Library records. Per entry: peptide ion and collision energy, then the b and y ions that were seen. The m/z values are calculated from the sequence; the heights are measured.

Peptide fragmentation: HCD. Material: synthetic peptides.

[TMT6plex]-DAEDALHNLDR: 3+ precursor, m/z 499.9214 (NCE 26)
175.119, 30.8% y1
327.670, 100.0% y5++
384.212, 15.4% y6++
403.230, 15.4% y3
419.730, 46.1% y7++
477.244, 15.4% y8++
491.246, 30.8% b7++
517.273, 84.6% y4
545.277, 15.4% b3
548.267, 15.4% b8++
654.332, 76.9% y5
660.304, 69.2% b4
662.323, 38.5% b10++
731.341, 76.9% b5
767.416, 7.7% y6
844.425, 69.2% b6

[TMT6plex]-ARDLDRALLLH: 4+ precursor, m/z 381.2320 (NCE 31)
156.077, 100.0% y1
229.158, 4.0% b2++
269.161, 9.0% y2
286.671, 18.0% b3++
301.207, 3.0% b1
319.521, 14.0% b6+++
343.200, 8.0% b7+++
361.737, 5.0% y6++
380.894, 39.0% b8+++
382.245, 4.0% y3
400.727, 21.0% b5++
418.589, 53.0% b9+++
419.251, 17.0% y7++
456.284, 33.0% b10+++
475.793, 3.0% y8++
478.777, 2.0% b6++
495.329, 2.0% y4
514.296, 3.0% b7++
570.838, 23.0% b8++
627.380, 24.0% b9++
800.446, 2.0% b5

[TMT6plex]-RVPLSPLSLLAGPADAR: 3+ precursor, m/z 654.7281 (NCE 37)
175.119, 12.0% y1
193.639, 2.0% b1++
246.156, 100.0% y2
265.140, 6.0% y5++
291.700, 1.0% b3++
293.651, 3.0% y6++
348.242, 4.0% b4++
361.183, 3.0% y3
386.271, 5.0% b1
391.758, 14.0% b5++
432.220, 3.0% y4
440.284, 16.0% b6++
485.340, 3.0% b2
496.826, 33.0% b7++
529.273, 16.0% y5
540.342, 90.0% b8++
582.393, 3.0% b3
586.294, 56.0% y6
596.884, 70.0% b9++
653.426, 41.0% b10++
657.331, 83.0% y7
688.945, 19.0% b11++
695.477, 4.0% b4
717.456, 13.0% b12++
770.416, 43.0% y8
782.509, 11.0% b5
801.501, 1.0% b14++
859.014, 16.0% b15++
883.500, 14.0% y9
894.533, 1.0% b16++
970.532, 27.0% y10
992.645, 5.0% b7
1079.677, 13.0% b8
1083.616, 5.0% y11
1180.668, 6.0% y12
1192.761, 9.0% b9
1267.700, 2.0% y13
1305.846, 2.0% b10
1376.883, 2.0% b11
1433.904, 2.0% b12

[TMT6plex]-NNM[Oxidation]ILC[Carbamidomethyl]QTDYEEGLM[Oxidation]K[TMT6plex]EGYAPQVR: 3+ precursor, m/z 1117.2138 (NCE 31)
175.119, 53.6% y1
344.213, 28.6% b1
458.256, 25.0% b2
499.299, 60.7% y4
570.336, 21.4% y5
605.291, 21.4% b3
638.864, 21.4% y9++
712.382, 14.3% y10++
718.376, 35.7% b4
790.421, 64.3% y7
797.435, 64.3% y12++
831.460, 50.0% b5
861.956, 39.3% y13++
919.463, 25.0% y8
991.490, 17.9% b6
1008.009, 100.0% y15++
1065.522, 39.3% y16++
1119.549, 10.7% b7
1180.076, 14.3% y18++
1220.596, 10.7% b8
1260.091, 17.9% y19++
1276.721, 14.3% y9
1280.610, 21.4% b17++
1316.633, 21.4% y20++
1335.623, 53.6% b9
1426.171, 25.0% b20++
1756.772, 10.7% b12

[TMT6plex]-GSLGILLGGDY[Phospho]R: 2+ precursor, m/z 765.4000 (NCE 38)
175.119, 14.0% y1
287.192, 9.0% b1
374.224, 16.0% b2
418.149, 100.0% y2
487.308, 14.0% b3
533.176, 2.0% y3
544.329, 29.0% b4
590.197, 5.0% y4
647.219, 16.0% y5
657.413, 37.0% b5
760.303, 11.0% y6
770.497, 33.0% b6
873.387, 11.0% y7
883.581, 14.0% b7
940.603, 5.0% b8
986.471, 3.0% y8
997.624, 2.0% b9
1043.492, 8.0% y9
1112.651, 24.0% b10
1156.576, 3.0% y10
1243.608, 3.0% y11
1355.681, 5.0% b11

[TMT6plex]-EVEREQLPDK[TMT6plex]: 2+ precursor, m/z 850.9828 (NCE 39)
359.213, 12.0% b1
376.276, 100.0% y1
458.281, 7.0% b2
491.303, 6.0% y2
557.825, 23.0% y7++
587.324, 11.0% b3
588.355, 43.0% y3
663.349, 18.0% b9++
671.880, 23.0% y9++
743.425, 9.0% b4
829.498, 11.0% y5
872.468, 10.0% b5
958.541, 8.0% y6
1000.526, 7.0% b6
1113.610, 7.0% b7
1114.642, 7.0% y7
1325.690, 38.0% b9

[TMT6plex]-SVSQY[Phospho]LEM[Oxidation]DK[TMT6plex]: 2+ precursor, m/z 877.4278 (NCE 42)
317.202, 88.0% b1
376.276, 100.0% y1
416.271, 50.0% b2
491.303, 21.0% y2
503.303, 30.0% b3
631.361, 42.0% b4
638.338, 2.0% y3
874.391, 22.0% b5
987.475, 13.0% b6
1116.518, 7.0% b7

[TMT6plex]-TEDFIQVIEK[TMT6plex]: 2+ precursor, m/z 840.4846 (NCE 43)
331.218, 20.0% b1
376.276, 49.0% y1
460.260, 18.0% b2
505.318, 23.0% y2
575.287, 100.0% b3
618.402, 19.0% y3
717.471, 11.0% y4
722.356, 44.0% b4
835.440, 25.0% b5
845.529, 7.0% y5
958.613, 3.0% y6
963.498, 29.0% b6
1062.567, 10.0% b7
1105.682, 3.0% y7
1175.651, 3.0% b8
1220.709, 1.0% y8
1304.694, 2.0% b9
1349.751, 1.0% y9

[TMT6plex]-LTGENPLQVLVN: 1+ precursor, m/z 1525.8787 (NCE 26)
343.254, 4.0% b1
444.302, 7.0% b2
501.323, 2.0% b3
630.366, 18.0% b4
744.409, 56.0% b5
782.477, 13.0% y7
841.462, 5.0% b6
896.520, 3.0% y8
954.546, 35.0% b7
1082.604, 66.0% b8
1181.673, 100.0% b9
1183.632, 3.0% y11
1294.757, 63.0% b10
1393.825, 84.0% b11

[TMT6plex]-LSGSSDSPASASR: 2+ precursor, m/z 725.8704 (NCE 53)
175.119, 100.0% y1
262.151, 21.0% y2
333.188, 11.0% y3
343.254, 52.0% b1
420.220, 12.0% y4
430.286, 25.0% b2
487.308, 25.0% b3
491.257, 5.0% y5
574.340, 24.0% b4
588.310, 15.0% y6
661.372, 12.0% b5
675.342, 37.0% y7
776.399, 68.0% b6
863.431, 18.0% b7

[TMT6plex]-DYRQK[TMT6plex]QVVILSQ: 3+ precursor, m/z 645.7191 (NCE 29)
147.076, 100.0% y1
234.108, 87.5% y2
345.197, 87.5% b1
572.369, 25.0% y8++
639.372, 37.5% b6++
688.906, 37.5% b7++
738.440, 100.0% b8++
786.472, 25.0% y7
794.982, 100.0% b9++
795.980, 62.5% y11++
851.524, 62.5% b10++
895.040, 25.0% b11++

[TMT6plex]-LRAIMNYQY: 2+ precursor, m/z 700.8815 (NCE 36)
182.081, 19.0% y1
310.140, 8.0% y2
342.242, 8.0% b4++
407.762, 12.0% b5++
464.784, 89.0% b6++
499.355, 7.0% b2
546.315, 45.0% b7++
570.393, 6.0% b3
610.345, 66.0% b8++
683.477, 11.0% b4
814.517, 22.0% b5
928.560, 100.0% b6
1091.623, 35.0% b7
1219.682, 9.0% b8

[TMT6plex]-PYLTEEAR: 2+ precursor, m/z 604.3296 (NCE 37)
175.119, 52.0% y1
246.156, 100.0% y2
327.223, 1.0% b1
375.199, 21.0% y3
490.286, 26.0% b2
504.241, 3.0% y4
603.370, 29.0% b3
605.289, 11.0% y5
704.418, 22.0% b4
718.373, 10.0% y6
833.461, 42.0% b5
881.436, 13.0% y7
962.503, 46.0% b6